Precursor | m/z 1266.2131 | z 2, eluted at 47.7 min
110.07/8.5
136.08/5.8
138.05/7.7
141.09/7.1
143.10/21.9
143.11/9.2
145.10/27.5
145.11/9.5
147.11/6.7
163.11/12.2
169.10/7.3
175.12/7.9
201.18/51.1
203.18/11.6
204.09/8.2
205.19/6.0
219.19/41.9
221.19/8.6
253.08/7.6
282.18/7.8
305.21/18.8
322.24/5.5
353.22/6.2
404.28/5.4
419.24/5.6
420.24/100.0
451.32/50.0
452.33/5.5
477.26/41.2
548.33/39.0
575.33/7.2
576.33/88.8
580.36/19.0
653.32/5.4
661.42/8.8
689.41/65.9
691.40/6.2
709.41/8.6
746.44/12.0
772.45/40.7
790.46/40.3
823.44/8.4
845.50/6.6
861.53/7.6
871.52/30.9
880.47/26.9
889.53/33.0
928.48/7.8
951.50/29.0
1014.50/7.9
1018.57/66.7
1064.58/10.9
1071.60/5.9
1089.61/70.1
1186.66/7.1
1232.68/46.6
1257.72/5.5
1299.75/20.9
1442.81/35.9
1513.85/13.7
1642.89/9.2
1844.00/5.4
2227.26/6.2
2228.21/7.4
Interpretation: [+304.2054]-DGVLTVEAPLPAIAGNEEK[+304.2054]
Probability correct: 99%
Mods: an iTRAQ 8-plex tag on the N-terminus and an iTRAQ 8-plex tag on K19
Matched intensity: 73%
Bond coverage: 17 of 18
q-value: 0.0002
Source protein: Heat shock protein (C7M84_005062, A0A423TIS3)
Residues: 159-177
Taxon: Penaeus vannamei
Measured neutral mass: 2530.412 Da
Residues whose order the peaks leave open: P11-A12
Marked peaks:
mz,ion
169.10,AP internal
282.18,APL internal
305.21,whole tag
353.22,PAIA internal
420.24,b1+
451.32,y1+
477.26,b2+
548.33,a3+
576.33,b3+
580.36,y2+
661.42,a4+
689.41,b4+
709.41,y3+
772.45,b5-H2O+
790.46,b5+
823.44,y4+
861.53,a6+
871.52,b6-H2O+
880.47,y5+
889.53,b6+
951.50,y6+
1018.57,b7+
1064.58,y7+
1071.60,b8-H2O+
1089.61,b8+
1186.66,b9+
1232.68,y9+
1299.75,b10+
1442.81,y11+
1513.85,y12+
1642.89,y13+

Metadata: In terms of species, the sample is from Penaeus vannamei. Experimental condition: material: hepatopancreas; treatment: white spot syndrome virus infection; time: 12 h post infection. Cleavage enzyme: trypsin. Instrument used: Q Exactive HF.